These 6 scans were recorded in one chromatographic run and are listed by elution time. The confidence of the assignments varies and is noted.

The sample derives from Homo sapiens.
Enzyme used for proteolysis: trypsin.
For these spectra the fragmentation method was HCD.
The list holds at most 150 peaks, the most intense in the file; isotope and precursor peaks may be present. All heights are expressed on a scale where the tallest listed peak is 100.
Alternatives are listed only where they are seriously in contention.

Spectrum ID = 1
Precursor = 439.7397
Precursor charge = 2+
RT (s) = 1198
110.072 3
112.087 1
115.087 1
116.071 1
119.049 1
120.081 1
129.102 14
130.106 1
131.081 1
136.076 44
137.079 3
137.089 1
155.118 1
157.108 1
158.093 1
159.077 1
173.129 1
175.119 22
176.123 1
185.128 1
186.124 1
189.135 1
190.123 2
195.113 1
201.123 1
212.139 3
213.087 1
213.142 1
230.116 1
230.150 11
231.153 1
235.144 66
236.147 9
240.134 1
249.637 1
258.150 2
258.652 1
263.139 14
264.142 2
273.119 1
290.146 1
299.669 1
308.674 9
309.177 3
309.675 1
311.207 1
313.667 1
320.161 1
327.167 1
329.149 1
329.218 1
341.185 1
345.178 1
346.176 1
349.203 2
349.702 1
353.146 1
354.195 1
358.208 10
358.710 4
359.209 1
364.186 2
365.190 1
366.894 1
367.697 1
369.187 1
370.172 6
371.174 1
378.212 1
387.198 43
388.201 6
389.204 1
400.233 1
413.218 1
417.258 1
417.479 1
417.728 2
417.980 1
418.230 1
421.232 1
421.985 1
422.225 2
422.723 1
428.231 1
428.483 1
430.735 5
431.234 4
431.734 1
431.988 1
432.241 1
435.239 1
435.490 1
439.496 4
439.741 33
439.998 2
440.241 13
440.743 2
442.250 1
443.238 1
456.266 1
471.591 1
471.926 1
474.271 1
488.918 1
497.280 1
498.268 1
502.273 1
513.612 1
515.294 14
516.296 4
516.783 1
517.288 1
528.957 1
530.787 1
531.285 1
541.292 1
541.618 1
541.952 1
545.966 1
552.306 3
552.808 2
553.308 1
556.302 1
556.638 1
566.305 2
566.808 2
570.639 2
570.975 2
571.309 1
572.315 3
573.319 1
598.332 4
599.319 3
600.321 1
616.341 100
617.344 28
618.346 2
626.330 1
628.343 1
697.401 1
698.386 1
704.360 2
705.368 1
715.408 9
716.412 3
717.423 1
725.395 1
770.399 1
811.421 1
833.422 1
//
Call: YVTKPDR [confident]
Calculated mass: 877.4658 Da; Intensity explained: 87%; From protein: H2.0-like homeobox protein (HLX, Q14774); Protein's organism: Homo sapiens
Ion assignments:
112.087,imm(R-NH3)
136.076,imm(Y)
137.079,imm(Y) iso1
157.108,y1-H2O
158.093,y1-NH3
173.129,int(VT-CO)
175.119,y1
176.123,y1 iso1
201.123,int(VT)
212.139,int(TK-H2O)
213.087,int(PD)
213.142,int(TK-H2O) iso1
230.150,int(TK)
231.153,int(TK) iso1
235.144,a2
236.147,a2 iso1
249.637,y4-NH3^2
258.150,y4^2
258.652,y4^2 iso1
263.139,b2
264.142,b2 iso1
273.119,y2-NH3
290.146,y2
299.669,y5-H2O^2
308.674,y5^2
309.177,y5^2 iso1
309.675,y5^2 iso2
311.207,int(VTK-H2O)
329.218,int(VTK)
341.185,int(KPD)
346.176,b3-H2O
349.203,y6-H2O^2
349.702,y6-H2O^2 iso1
358.208,y6^2
358.710,y6^2 iso1
359.209,y6^2 iso2
364.186,b3
365.190,b3 iso1
369.187,y3-H2O
370.172,y3-NH3
371.174,y3-NH3 iso1
387.198,y3
388.201,y3 iso1
389.204,y3 iso2
430.735,parent-H2O^2
431.234,parent-H2O^2 iso1
431.734,parent-H2O^2 iso2
439.741,parent^2
440.241,parent^2 iso1
440.743,parent^2 iso2
474.271,b4-H2O
497.280,y4-H2O
498.268,y4-NH3
515.294,y4
516.296,y4 iso1
598.332,y5-H2O
599.319,y5-NH3
600.321,y5-NH3 iso1
616.341,y5
617.344,y5 iso1
618.346,y5 iso2
697.401,y6-H2O
698.386,y6-NH3
704.360,b6
705.368,b6 iso1
715.408,y6
716.412,y6 iso1

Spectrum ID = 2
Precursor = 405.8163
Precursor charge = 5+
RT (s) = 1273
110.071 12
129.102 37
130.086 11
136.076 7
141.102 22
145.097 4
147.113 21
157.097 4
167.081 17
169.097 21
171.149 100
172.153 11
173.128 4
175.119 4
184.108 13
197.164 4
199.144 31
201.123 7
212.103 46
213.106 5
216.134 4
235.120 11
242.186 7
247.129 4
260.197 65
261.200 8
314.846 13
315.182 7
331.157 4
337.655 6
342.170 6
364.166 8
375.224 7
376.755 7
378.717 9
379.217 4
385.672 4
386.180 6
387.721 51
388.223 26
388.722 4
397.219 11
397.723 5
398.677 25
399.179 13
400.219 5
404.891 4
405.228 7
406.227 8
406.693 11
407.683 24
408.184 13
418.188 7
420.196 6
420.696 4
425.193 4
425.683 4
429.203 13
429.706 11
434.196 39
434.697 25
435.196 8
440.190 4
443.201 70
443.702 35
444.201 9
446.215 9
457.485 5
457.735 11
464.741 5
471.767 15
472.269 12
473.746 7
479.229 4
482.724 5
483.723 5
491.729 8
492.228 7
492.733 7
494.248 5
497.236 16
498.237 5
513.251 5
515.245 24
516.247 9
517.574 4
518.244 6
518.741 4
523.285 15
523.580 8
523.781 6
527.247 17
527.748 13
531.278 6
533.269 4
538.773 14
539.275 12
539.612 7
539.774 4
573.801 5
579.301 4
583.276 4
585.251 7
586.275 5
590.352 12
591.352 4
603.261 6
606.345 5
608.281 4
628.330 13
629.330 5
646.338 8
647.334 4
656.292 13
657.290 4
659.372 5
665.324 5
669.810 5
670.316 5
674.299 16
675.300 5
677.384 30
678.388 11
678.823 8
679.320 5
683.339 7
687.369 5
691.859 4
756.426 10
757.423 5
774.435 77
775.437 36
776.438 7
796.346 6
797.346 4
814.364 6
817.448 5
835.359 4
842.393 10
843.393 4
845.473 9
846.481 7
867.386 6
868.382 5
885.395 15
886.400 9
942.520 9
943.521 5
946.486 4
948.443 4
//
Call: VVPNPHHSGSAPAPSSKDLK [confident]
Calculated mass: 2024.0439 Da; Intensity explained: 43%; From protein: H2.0-like homeobox protein (HLX, Q14774); Protein's organism: Homo sapiens
Ion assignments:
110.071,imm(H)
129.102,y1-H2O
130.086,y1-NH3
147.113,y1
171.149,a2
172.153,a2 iso1
199.144,b2
242.186,y2-H2O
260.197,y2
261.200,y2 iso1
314.846,y9^3
315.182,y9^3 iso1
375.224,y3
378.717,y7-H2O^2
379.217,y7-H2O^2 iso1
387.721,y7^2
388.223,y7^2 iso1
388.722,y7^2 iso2
400.219,int(PSSK)
446.215,int(PNPH)
471.767,y9^2
472.269,y9^2 iso1
515.245,int(PSSKD)
516.247,int(PSSKD) iso1
533.269,b11-H2O^2
583.276,int(PNPHH)
590.352,y5
591.352,y5 iso1
603.261,int(PHHSGS)
628.330,int(PSSKDL)
629.330,int(PSSKDL) iso1
659.372,y6-H2O
677.384,y6
678.388,y6 iso1
756.426,y7-H2O
757.423,y7-H2O iso1
774.435,y7
775.437,y7 iso1
776.438,y7 iso2
845.473,y8
846.481,y8 iso1
942.520,y9
943.521,y9 iso1

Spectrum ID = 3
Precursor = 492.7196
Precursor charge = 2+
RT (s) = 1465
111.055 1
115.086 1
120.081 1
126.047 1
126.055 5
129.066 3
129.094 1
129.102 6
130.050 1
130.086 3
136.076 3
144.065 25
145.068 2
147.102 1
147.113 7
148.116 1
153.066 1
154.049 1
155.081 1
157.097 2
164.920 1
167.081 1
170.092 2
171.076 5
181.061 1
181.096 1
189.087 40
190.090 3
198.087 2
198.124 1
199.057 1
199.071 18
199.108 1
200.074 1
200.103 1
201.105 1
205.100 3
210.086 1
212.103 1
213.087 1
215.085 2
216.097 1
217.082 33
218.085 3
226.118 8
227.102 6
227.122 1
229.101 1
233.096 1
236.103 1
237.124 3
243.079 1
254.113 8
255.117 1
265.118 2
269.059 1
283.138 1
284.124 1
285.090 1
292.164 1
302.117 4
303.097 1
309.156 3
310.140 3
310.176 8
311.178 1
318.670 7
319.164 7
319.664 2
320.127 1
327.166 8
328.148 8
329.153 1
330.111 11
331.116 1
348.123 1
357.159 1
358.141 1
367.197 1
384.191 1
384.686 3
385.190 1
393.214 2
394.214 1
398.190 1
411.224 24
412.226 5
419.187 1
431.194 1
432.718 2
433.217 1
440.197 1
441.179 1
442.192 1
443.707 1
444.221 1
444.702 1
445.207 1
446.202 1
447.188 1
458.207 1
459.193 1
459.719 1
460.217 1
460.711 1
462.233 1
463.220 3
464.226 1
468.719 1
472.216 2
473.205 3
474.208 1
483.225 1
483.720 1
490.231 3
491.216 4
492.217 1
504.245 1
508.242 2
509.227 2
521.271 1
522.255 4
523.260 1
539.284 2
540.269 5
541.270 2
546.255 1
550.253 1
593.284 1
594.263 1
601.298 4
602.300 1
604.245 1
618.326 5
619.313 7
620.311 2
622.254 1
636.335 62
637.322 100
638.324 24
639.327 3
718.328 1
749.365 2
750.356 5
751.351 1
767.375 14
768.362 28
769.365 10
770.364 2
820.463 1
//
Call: DTMPQ(deam)TYK [probable]
Calculated mass: 983.4270 Da; Intensity explained: 62%; From protein: H2.0-like homeobox protein (HLX, Q14774); Protein's organism: Homo sapiens
Ion assignments:
129.102,y1-H2O
130.086,y1-NH3
136.076,imm(Y)
147.113,y1
148.116,y1 iso1
189.087,a2
190.090,a2 iso1
199.071,b2-H2O
199.108,int(PQ(deam)-CO)
200.074,b2-H2O iso1
201.105,int(MP-CO)
205.100,int(TM-CO)
215.085,int(TM-H2O)
217.082,b2
218.085,b2 iso1
227.102,int(PQ(deam))
229.101,int(MP)
233.096,int(TM)
237.124,int(TY-CO)
265.118,int(TY)
292.164,y2-H2O
310.176,y2
311.178,y2 iso1
319.164,y5^2
319.664,y5^2 iso1
320.127,a3
330.111,b3-H2O
331.116,b3-H2O iso1
348.123,b3
358.141,int(MPQ(deam))
384.686,y6^2
385.190,y6^2 iso1
393.214,y3-H2O
394.214,y3-H2O iso1
411.224,y3
412.226,y3 iso1
459.193,int(TMPQ(deam))
483.720,parent-H2O^2
491.216,int(PQ(deam)TY)
492.217,int(PQ(deam)TY) iso1
522.255,y4-H2O
523.260,y4-H2O iso1
540.269,y4
541.270,y4 iso1
619.313,y5-H2O
620.311,y5-H2O iso1
637.322,y5
638.324,y5 iso1
639.327,y5 iso2
750.356,y6-H2O
768.362,y6
769.365,y6 iso1
770.364,y6 iso2

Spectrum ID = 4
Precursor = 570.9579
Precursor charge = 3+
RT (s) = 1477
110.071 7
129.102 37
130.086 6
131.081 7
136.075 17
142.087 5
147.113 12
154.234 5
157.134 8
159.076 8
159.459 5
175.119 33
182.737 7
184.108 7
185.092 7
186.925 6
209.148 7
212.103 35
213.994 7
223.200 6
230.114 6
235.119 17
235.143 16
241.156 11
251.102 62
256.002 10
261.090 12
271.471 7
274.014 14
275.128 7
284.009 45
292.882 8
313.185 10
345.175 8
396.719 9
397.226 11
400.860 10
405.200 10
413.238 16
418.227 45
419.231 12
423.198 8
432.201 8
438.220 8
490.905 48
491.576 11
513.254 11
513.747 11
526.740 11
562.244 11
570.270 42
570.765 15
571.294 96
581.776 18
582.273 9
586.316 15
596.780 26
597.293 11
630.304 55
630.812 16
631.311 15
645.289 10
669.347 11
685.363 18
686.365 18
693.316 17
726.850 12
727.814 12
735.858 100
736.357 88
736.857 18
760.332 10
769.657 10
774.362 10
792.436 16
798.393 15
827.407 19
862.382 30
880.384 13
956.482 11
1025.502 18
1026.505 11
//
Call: (ac)-VVPNPHHSGSAPAPSSK [confident]
Calculated mass: 1709.8485 Da; Intensity explained: 40%; From protein: H2.0-like homeobox protein (HLX, Q14774); Protein's organism: Homo sapiens
Ion assignments:
110.071,imm(H)
129.102,y1-H2O
130.086,y1-NH3
142.087,b1
147.113,y1
241.156,b2
418.227,y4
419.231,y4 iso1
490.905,y15^3
513.254,y11^2
581.776,y12^2
582.273,y12^2 iso1
586.316,y6
630.304,y13^2
630.812,y13^2 iso1
631.311,y13^2 iso2
669.347,b6-NH3
726.850,y15-H2O^2
735.858,y15^2
736.357,y15^2 iso1
736.857,y15^2 iso2
774.362,b16-NH3^2
1025.502,y11
1026.505,y11 iso1

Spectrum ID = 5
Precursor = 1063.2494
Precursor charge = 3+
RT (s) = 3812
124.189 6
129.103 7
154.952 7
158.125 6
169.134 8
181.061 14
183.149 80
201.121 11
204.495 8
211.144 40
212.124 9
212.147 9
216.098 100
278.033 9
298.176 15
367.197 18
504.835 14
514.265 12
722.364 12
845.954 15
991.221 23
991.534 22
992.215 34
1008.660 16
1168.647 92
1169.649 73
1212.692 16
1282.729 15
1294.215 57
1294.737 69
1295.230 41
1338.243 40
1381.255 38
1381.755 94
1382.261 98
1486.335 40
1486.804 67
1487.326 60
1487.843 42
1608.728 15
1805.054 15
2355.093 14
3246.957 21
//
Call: SQPISSPVILQFGHAETLLPLLSLMGYFK via the M+1 peak [possible]
Ion assignments:
129.103,y1-H2O
216.098,b2
298.176,int(PIS)
514.265,y4
991.221,y27^3
1168.647,y10
1169.649,y10 iso1
1294.215,y23^2
1381.255,y25^2
1381.755,y25^2 iso1
1382.261,y25^2 iso2
1486.335,y27^2

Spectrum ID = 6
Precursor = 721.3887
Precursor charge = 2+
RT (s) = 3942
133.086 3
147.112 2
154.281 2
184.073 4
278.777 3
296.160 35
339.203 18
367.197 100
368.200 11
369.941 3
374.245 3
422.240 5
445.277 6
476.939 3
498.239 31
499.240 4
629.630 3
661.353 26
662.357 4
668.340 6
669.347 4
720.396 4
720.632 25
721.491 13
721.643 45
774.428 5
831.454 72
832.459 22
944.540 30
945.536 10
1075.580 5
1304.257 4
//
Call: (pyro)-QLAAMLGLTDAQVK [confident]
Calculated mass: 1440.7647 Da; Intensity explained: 77%; From protein: H2.0-like homeobox protein (HLX, Q14774); Protein's organism: Homo sapiens
Ion assignments:
147.112,y1
296.160,b3
339.203,a4
367.197,b4
368.200,b4 iso1
374.245,y3
445.277,y4
498.239,b5
499.240,b5 iso1
661.353,y6
662.357,y6 iso1
668.340,b7
669.347,b7 iso1
774.428,y7
831.454,y8
832.459,y8 iso1
944.540,y9
945.536,y9 iso1
1075.580,y10